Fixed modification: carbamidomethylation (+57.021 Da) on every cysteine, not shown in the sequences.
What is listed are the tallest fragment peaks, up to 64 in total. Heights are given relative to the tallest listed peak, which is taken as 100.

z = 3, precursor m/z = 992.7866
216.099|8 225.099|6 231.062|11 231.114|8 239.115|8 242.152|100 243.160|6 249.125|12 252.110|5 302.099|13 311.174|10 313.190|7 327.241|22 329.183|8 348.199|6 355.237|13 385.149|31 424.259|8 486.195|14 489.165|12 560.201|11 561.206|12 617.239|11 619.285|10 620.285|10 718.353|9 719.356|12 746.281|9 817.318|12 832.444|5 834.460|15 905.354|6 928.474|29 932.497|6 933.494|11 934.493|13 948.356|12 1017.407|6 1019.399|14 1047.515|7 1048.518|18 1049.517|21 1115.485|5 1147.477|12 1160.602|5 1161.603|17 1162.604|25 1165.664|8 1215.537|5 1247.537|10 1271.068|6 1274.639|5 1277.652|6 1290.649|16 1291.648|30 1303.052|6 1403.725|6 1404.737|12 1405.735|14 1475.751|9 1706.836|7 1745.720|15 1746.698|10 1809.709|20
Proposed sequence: VAAIQSIFISHPTGEM(+15.99)MQAMAEMTHND
Chance of being right: 0.50
Close rivals: VAAIQSIFISHPTGEMM(+15.99)QAMAEMTHND (prob. 0.45)
Same sequence; the site is what is uncertain.
Observed mass: 2975.338 Da
Marked peaks, taking the likeliest candidate: 385.149 = y3+; 486.195 = y4+; 617.239 = y5+; 746.281 = y6+; 817.318 = y7+; 948.356 = y8+; 1019.399 = y9+; 1809.709 = y16+; 905.354 = y16++; 1017.407 = y18++; 1147.477 = y20++; 1247.537 = y22++; 242.152 = b3+; 355.237 = b4+; 231.062 = y2-NH3+; 1115.485 = y20-CH4SO++; 1215.537 = y22-CH4SO++; 1303.052 = y23-NH3++; 327.241 = a4+; 311.174 = int IQS-H2O; 313.190 = int AIQ; 329.183 = int IQS

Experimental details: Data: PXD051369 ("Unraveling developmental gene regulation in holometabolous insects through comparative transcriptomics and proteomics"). Origin (species): Bombyx mori. The sample: material: whole animal; time: egg, freshly laid (white); stage: egg. Proteolysis: trypsin. How were the spectra acquired? On Orbitrap Exploris 480, using HCD.